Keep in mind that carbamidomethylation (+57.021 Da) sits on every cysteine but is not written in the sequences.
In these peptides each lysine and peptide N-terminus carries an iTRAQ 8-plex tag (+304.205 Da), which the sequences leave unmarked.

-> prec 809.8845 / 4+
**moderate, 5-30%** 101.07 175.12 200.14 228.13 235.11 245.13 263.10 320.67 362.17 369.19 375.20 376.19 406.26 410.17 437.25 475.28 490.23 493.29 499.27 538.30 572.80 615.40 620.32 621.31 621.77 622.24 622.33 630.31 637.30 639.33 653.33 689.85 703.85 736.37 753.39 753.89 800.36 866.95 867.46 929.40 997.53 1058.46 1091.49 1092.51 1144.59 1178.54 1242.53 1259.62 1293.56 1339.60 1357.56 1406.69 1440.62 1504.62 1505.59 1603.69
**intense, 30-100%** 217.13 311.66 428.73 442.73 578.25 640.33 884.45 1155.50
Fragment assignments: 175.12 = y1, 437.25 = y3, 538.30 = y4, 800.36 = y6, 929.40 = y7, 1058.46 = y8, 1155.50 = y9, 578.25 = y9(2+), 1242.53 = y10, 621.77 = y10(2+), 1357.56 = y11, 1504.62 = y12, 1603.69 = y13, 406.26 = b1, 493.29 = b2, 640.33 = b3, 884.45 = b5, 997.53 = b6, 1144.59 = b7, 1259.62 = b8, 1406.69 = b9, 1091.49 = y9-64, 1178.54 = y10-64, 1293.56 = y11-64, 1440.62 = y12-64, 475.28 = b2-18, 200.14 = internal VQ-28, 217.13 = internal PF-28, 228.13 = internal VQ, 235.11 = internal FD-28, 245.13 = internal PF, 263.10 = internal FD, 362.17 = internal DFV, 375.20 = internal FVQ, 376.19 = internal LFD, 410.17 = internal FDF, 490.23 = internal DFVQ, 101.07 = Q immonium
Ranking:
- TSM[Oxidation]PFLFDFVQVFDSPEEM[Oxidation]DTYVR 0.99
PTMs: oxidation on M3 and oxidation on M19
Elemental formula: C140[13C]7H214N31[15N]O46S2
Theoretical neutral mass: 3235.5037 Da
Error: +1.6 ppm
Share of listed intensity explained: 67%
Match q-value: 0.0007
Species: Phaeodactylum tricornutum
Measured neutral mass: 3235.509 Da
Residues the ladder does not order: P4-F5, V10-Q11, M19-D20, Y22-V23

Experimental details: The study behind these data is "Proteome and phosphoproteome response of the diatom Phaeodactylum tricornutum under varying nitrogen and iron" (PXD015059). Taxonomy: Phaeodactylum tricornutum. Experimental condition: material: cells. Cleaved with trypsin. Measured on LTQ Orbitrap Velos.